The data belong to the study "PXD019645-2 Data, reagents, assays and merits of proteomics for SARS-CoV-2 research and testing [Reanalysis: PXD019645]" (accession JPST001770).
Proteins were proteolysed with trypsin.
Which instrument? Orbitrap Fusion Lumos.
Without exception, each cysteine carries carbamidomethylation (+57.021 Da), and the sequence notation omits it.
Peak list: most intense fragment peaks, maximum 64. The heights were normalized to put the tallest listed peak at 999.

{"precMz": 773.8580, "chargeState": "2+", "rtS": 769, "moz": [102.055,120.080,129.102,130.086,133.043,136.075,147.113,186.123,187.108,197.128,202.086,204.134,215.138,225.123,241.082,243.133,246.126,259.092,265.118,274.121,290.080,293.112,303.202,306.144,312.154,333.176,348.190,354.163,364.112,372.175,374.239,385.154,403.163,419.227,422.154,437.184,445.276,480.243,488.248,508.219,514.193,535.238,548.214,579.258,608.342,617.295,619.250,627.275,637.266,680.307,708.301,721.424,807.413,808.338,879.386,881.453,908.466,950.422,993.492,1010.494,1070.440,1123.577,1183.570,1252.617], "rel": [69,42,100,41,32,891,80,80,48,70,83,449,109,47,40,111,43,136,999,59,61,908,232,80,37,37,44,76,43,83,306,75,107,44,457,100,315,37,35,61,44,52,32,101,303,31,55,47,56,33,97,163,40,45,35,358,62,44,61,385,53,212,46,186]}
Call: TDM[+15.9949]FQTVDLFEGK 90%
Modified residues: oxidation on M3; Elemental formula: C68H103N15O24S; Monoisotopic mass: 1545.7021 Da; Bonds covered: 7 of 12; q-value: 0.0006; Observed mass: 1545.701 Da
Interpreted peaks:
y1	147.113
y2	204.134
y3	333.176
y4	480.243
y7	807.413
y8	908.466
y10	1183.570
b3	364.112
y1-H2O	129.102
y1-NH3	130.086
y2-H2O	186.123
y2-NH3	187.108
imm. E	102.055
imm. F	120.080